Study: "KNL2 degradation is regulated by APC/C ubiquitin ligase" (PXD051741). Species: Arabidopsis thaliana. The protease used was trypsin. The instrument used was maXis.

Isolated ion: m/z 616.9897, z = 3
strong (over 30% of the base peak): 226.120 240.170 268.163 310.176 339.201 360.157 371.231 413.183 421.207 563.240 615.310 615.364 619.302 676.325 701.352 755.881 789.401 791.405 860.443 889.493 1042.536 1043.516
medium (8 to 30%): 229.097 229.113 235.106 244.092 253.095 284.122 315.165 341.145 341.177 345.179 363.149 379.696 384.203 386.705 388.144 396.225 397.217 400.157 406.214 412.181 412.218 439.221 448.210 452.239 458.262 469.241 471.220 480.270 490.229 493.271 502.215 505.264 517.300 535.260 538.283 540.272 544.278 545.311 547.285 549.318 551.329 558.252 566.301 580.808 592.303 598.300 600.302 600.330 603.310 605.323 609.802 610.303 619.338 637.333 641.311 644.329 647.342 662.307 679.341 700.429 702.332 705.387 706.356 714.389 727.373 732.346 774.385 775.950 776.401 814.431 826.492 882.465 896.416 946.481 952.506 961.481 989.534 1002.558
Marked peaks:
* 310.176 = y2
* 439.221 = y3
* 538.283 = y4
* 701.352 = y5
* 814.431 = y6
* 1042.536 = y8
* 727.373 = y12^2
* 755.881 = y13^2
* 791.405 = y14^2
* 268.163 = b2
* 339.201 = b3
* 396.225 = b4
* 493.271 = b5
* 679.341 = b7
* 421.207 = y3-18
* 547.285 = b6-17
* 662.307 = b7-17
* 566.301 = b11-17^2
* 647.342 = b12-18^2
* 240.170 = a2
* 226.120 = int. AGP
* 284.122 = int. PAD
* 315.165 = int. ADK
* 341.145 = int. GPAD
* 412.218 = int. PADK
* 505.264 = int. IYVE
Peptide: (+26)-IQAGPADKPMIYVEYK
Estimated confidence: 85%
Other candidates: none
Share of listed intensity explained: 37%
Bonds covered: 11 of 15
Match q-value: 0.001